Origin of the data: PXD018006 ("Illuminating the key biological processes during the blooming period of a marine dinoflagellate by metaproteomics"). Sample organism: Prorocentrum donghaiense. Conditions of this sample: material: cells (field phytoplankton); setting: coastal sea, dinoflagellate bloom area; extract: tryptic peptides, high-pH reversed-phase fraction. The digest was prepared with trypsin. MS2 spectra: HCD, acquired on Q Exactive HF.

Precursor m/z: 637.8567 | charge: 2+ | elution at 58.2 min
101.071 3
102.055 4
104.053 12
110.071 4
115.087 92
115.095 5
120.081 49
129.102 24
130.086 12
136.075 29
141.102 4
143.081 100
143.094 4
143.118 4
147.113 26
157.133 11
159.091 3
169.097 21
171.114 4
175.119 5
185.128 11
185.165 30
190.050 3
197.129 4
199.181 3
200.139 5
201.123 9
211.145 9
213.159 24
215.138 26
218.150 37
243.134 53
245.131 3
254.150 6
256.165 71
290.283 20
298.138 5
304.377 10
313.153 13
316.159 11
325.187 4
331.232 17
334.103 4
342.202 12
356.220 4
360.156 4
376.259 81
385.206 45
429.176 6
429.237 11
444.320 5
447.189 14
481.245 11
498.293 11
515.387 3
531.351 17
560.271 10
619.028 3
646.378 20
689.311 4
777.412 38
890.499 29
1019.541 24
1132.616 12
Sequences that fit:
#1 (carb)-VIELMDSLIAK: 45%
#2 (carb)-VLELMDSLIAK: 45%
Precursor neutral mass: 1273.699 Da
Ions assigned for the leading candidate:
Imm-E	102.055
Imm-M	104.053
a1	115.087
y1-H2O	129.102
y1-NH3	130.086
b1	143.081
y1	147.113
int(IA-CO)	157.133
int(IA)	185.128
y2-H2O	200.139
y2-NH3	201.123
int(IE-CO)	215.138
y2	218.150
int(IE)	243.134
int(LM)	245.131
b2	256.165
y3	331.232
int(MDS)	334.103
int(IEL)	356.220
int(LMD)	360.156
b3	385.206
y4	444.320
int(LMDS)	447.189
b4	498.293
y5	531.351
y6	646.378
y7	777.412
y8	890.499
y9	1019.541
y10	1132.616